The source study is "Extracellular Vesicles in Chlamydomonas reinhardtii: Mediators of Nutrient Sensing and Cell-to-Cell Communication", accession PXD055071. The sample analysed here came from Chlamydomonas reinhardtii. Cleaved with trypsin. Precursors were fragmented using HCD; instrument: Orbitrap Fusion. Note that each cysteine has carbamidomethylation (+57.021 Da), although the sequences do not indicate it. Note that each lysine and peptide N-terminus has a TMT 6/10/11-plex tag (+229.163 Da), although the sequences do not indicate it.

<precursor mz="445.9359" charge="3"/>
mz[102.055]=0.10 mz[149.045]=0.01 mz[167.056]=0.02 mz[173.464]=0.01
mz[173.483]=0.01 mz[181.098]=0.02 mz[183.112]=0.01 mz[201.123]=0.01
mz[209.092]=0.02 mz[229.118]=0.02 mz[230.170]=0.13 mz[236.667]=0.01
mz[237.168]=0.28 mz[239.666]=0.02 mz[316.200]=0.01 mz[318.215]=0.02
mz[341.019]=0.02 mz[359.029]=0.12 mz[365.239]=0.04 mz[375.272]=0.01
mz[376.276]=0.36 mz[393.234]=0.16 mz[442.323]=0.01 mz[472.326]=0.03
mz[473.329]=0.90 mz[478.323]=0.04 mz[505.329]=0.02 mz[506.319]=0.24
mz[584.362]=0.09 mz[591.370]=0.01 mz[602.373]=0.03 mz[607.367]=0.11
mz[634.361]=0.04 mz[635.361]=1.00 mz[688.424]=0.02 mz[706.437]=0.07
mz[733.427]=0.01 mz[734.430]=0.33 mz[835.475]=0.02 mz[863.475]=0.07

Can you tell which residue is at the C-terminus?
Lysine, K.

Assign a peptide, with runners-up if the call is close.
YIEVEPK
ID confidence: 99%
Next best: none

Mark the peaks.
376.276 y_1, 473.329 y_2, 237.168 y_2++, 602.373 y_3, 393.234 b_1, 506.319 b_2, 635.361 b_3, 734.430 b_4, 863.475 b_5, 584.362 y_3-H2O, 365.239 a_1, 478.323 a_2, 607.367 a_3, 706.437 a_4, 835.475 a_5, 201.123 EV-CO internal, 229.118 EV internal, 102.055 Imm-E, 230.170 tag ion

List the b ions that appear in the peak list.
b1, b2, b3, b4 and b5.

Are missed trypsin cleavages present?
The peptide contains none.

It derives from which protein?
Intraflagellar transport protein 121 (CHLRE_11g475000v5, A8JFR3), residues 418 to 424.

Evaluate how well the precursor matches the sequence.
The computed m/z is 445.9357; the error is therefore +0.5 ppm.